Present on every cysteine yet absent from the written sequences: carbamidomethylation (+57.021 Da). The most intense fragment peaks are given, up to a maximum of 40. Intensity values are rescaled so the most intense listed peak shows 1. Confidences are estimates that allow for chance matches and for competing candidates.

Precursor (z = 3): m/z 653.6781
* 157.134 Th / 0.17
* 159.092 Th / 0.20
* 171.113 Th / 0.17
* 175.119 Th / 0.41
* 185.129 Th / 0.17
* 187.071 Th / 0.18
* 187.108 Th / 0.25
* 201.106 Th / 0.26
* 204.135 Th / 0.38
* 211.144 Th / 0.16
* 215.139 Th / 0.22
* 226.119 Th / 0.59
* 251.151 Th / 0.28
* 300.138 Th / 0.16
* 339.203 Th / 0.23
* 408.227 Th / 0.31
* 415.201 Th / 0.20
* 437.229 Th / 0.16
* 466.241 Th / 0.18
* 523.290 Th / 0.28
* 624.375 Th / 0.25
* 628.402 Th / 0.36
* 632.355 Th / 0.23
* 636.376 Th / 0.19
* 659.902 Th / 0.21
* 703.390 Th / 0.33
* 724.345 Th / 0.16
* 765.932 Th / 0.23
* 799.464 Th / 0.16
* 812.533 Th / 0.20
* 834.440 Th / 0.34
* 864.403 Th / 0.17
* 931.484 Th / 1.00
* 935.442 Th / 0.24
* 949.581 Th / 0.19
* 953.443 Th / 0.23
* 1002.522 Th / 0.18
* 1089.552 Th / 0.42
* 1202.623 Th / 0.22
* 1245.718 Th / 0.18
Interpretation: VSMTLPQISAPMATWAVR (confidence 0.99)
Modifications: none; Mass error: +0.4 ppm; Share of listed intensity explained: 34%; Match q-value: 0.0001; Measured neutral mass: 1958.012 Da
Fragment annotation:
* 157.134 Th / 0.17 <n/a>
* 159.092 Th / 0.20 <immonium W>
* 171.113 Th / 0.17 <n/a>
* 175.119 Th / 0.41 <y1>
* 185.129 Th / 0.17 <n/a>
* 187.071 Th / 0.18 <n/a>
* 187.108 Th / 0.25 <b2>
* 201.106 Th / 0.26 <n/a>
* 204.135 Th / 0.38 <n/a>
* 211.144 Th / 0.16 <n/a>
* 215.139 Th / 0.22 <n/a>
* 226.119 Th / 0.59 <n/a>
* 251.151 Th / 0.28 <n/a>
* 300.138 Th / 0.16 <b3-H2O>
* 339.203 Th / 0.23 <int LPQ>
* 408.227 Th / 0.31 <n/a>
* 415.201 Th / 0.20 <n/a>
* 437.229 Th / 0.16 <n/a>
* 466.241 Th / 0.18 <y8^2>
* 523.290 Th / 0.28 <n/a>
* 624.375 Th / 0.25 <n/a>
* 628.402 Th / 0.36 <n/a>
* 632.355 Th / 0.23 <y5>
* 636.376 Th / 0.19 <n/a>
* 659.902 Th / 0.21 <n/a>
* 703.390 Th / 0.33 <y6>
* 724.345 Th / 0.16 <n/a>
* 765.932 Th / 0.23 <n/a>
* 799.464 Th / 0.16 <n/a>
* 812.533 Th / 0.20 <n/a>
* 834.440 Th / 0.34 <n/a>
* 864.403 Th / 0.17 <n/a>
* 931.484 Th / 1.00 <y8>
* 935.442 Th / 0.24 <n/a>
* 949.581 Th / 0.19 <n/a>
* 953.443 Th / 0.23 <n/a>
* 1002.522 Th / 0.18 <y9>
* 1089.552 Th / 0.42 <y10>
* 1202.623 Th / 0.22 <n/a>
* 1245.718 Th / 0.18 <n/a>
Another precursor seems to contribute: IHWSAEGTALETAGGIAHALPLLTGK, charge 4, m/z 654.36; its peaks: 204.135 -> y2; 251.151 -> b2; 437.229 -> b3; 628.402 -> y6; 724.345 -> b6; 949.581 -> y9; 953.443 -> b9

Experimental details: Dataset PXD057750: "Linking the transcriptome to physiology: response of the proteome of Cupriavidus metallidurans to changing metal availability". The analysed material came from Cupriavidus metallidurans CH34. Sample conditions: medium: Tris-buffered mineral salt medium with sodium gluconate. Peptides were generated by digestion with trypsin. Instrument: Orbitrap Exploris 480 (fragmentation by HCD).